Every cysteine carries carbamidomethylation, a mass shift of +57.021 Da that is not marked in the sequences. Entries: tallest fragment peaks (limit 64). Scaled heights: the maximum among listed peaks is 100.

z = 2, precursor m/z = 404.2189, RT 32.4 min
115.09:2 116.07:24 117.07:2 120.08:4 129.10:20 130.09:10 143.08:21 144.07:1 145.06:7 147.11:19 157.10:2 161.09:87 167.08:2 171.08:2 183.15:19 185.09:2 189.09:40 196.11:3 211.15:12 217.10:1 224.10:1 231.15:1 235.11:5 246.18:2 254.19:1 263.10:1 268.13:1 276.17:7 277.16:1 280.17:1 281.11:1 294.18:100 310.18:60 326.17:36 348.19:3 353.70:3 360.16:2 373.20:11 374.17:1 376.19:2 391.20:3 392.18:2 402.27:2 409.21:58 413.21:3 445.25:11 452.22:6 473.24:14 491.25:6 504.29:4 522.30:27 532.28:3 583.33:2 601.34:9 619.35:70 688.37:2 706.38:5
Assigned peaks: 120.08 imm. F, 129.10 y1-H2O, 130.09 y1-NH3, 147.11 y1, 157.10 internal-SP-CO, 161.09 a2, 167.08 internal-SP-H2O, 171.08 b2-H2O, 183.15 internal-PL-CO, 185.09 internal-SP, 189.09 b2, 211.15 internal-PL, 235.11 internal-N[Deamidated]F-CO, 263.10 internal-N[Deamidated]F, 268.13 b3-H2O, 276.17 y2-H2O, 277.16 y2-NH3, 294.18 y2, 310.18 y5²⁺, 326.17 internal-PLN[Deamidated], 353.70 y6²⁺, 376.19 internal-LN[Deamidated]F, 391.20 y3-H2O, 392.18 y3-NH3, 409.21 y3, 413.21 internal-SPLN[Deamidated], 473.24 internal-PLN[Deamidated]F, 504.29 y4-H2O, 522.30 y4, 619.35 y5, 688.37 y6-H2O, 706.38 y6
First choice: TSPLN[Deamidated]FK, 99%
Calculated mass: 806.4174 Da
Precursor error: +7.2 ppm
Share of listed intensity explained: 84%
Protein: Tyrosine-protein kinase BTK (BTK, Q06187)
Protein positions: 20-26
Species: Homo sapiens
Precursor neutral mass: 806.423 Da
Stretches of unproven order: none

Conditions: This sample is of Homo sapiens origin. Digested with trypsin. Fragmented by HCD.